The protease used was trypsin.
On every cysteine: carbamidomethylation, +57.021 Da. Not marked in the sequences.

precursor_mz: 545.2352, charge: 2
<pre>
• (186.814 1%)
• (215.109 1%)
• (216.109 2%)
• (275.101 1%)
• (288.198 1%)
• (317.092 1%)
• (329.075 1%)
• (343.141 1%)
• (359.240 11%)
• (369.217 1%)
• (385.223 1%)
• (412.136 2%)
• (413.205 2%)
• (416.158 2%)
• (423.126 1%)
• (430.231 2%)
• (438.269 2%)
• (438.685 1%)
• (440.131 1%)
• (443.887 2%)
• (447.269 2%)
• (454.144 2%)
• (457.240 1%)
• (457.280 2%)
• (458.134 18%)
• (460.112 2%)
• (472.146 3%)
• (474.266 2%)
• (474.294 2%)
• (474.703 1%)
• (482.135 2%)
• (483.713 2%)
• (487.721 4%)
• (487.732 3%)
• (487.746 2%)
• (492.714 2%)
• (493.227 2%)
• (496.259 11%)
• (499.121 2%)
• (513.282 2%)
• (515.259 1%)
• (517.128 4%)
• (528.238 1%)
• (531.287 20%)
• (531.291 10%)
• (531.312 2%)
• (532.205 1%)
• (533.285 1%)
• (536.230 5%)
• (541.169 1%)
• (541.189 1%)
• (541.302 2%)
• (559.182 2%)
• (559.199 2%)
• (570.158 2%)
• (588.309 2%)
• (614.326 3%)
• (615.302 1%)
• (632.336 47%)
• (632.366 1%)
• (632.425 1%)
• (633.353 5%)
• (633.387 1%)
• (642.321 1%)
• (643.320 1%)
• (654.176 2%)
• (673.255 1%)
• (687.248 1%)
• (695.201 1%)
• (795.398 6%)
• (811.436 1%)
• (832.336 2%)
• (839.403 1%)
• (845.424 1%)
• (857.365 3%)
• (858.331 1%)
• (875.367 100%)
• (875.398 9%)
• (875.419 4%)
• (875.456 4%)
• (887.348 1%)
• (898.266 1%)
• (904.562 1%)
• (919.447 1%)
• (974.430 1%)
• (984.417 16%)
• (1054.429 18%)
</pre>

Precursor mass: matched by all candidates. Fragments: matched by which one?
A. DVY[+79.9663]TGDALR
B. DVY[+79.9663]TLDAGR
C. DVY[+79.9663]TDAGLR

It's A: DVY[+79.9663]TGDALR. Matching b and y ions: 10 for A, 8 for B and 8 for C.

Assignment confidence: confident, 99%
Peaks accounted for: 288.198: y2; 359.240: y3; 474.266: y4; 531.287: y5; 632.336: y6; 875.367: y7; 974.430: y8; 487.721: y8²⁺; 458.134: b3; 559.182: b4; 457.240: y4-NH3; 513.282: y5-H2O; 614.326: y6-H2O; 615.302: y6-NH3; 857.365: y7-H2O; 858.331: y7-NH3; 541.169: b4-H2O; 536.230: prec-H2O²⁺